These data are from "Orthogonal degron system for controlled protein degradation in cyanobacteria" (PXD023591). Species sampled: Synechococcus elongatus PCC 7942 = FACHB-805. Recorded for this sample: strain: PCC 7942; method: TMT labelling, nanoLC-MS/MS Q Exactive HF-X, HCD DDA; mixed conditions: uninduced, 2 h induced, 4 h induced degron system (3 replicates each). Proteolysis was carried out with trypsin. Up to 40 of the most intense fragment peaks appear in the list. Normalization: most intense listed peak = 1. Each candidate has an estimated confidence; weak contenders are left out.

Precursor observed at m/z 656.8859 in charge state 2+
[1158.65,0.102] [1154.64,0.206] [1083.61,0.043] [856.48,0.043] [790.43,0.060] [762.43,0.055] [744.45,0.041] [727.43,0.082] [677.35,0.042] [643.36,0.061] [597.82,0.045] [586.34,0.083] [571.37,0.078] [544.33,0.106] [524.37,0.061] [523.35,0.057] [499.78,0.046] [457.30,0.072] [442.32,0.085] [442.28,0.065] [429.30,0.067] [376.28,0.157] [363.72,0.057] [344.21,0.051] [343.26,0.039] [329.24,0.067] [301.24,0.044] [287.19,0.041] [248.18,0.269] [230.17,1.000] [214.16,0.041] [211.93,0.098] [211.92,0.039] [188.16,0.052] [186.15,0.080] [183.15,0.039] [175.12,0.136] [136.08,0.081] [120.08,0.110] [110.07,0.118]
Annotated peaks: immonium F = 120.08, tag ion = 230.17, b1 = 287.19, b2 = 344.21, y1 = 376.28, a3 = 429.30, b3 = 457.30, y2 = 523.35, b4 = 586.34, b5 = 643.36, y4 = 727.43, a6 = 762.43, b6 = 790.43, y5 = 856.48
ID: [TMT6plex]-GGIEGFFK[TMT6plex], probability 99%
Chemical formula: C57[13C]8H99N11[15N]2O15; Calculated mass: 1311.7593 Da; Mass error: -1.5 ppm; Intensity explained: 48%; Bond coverage: 7 of 7; Source protein: Chaperone protein DnaJ (dnaJ, Q5N0G1); Organism: Synechococcus sp.; Precursor neutral mass: 1311.757 Da; Order not fixed by the main ion series: none